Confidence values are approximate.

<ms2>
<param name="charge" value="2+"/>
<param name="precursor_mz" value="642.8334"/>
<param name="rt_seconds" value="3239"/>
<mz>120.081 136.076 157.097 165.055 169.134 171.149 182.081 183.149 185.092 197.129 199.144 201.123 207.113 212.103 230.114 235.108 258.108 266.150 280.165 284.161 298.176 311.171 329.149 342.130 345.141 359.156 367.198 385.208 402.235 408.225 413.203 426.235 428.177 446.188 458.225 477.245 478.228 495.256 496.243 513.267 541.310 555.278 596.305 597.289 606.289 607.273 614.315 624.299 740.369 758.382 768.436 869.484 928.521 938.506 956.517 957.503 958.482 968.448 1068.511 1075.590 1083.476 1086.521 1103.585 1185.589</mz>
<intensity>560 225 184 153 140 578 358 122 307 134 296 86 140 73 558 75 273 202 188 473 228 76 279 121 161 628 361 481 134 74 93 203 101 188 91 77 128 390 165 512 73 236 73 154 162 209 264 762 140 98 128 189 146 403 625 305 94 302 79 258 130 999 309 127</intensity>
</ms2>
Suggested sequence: VVEGRVGATSFY
P(correct): 99%
Bonds covered: 8 of 11 | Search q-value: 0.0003 | Measured neutral mass: 1283.652 Da
Fragment annotation: y1 at 182.081, y2 at 329.149, y10 at 1086.521, y11 at 1185.589, b2 at 199.144, b4 at 385.208, b5 at 541.310, b8 at 768.436, b9 at 869.484, b10 at 956.517, b11 at 1103.585, y10-H2O at 1068.511, b4-H2O at 367.198, b10-H2O at 938.506, a2 at 171.149, a10 at 928.521, a11 at 1075.590, int. GAT-H2O at 212.103, int. GAT at 230.114, immonium F at 120.081, immonium Y at 136.076

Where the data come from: The sample was sourced from Homo sapiens. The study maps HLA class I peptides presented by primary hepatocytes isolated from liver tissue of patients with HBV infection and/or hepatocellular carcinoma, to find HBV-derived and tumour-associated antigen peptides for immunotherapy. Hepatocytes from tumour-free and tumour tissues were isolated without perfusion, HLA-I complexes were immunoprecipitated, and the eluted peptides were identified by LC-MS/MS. Sample conditions: extract: HLA-I bound peptides (immunoprecipitation). Keep in mind that nobody digested this sample with a protease before measuring it. For these measurements the instrument was Orbitrap Fusion Lumos and fragmentation was done by HCD.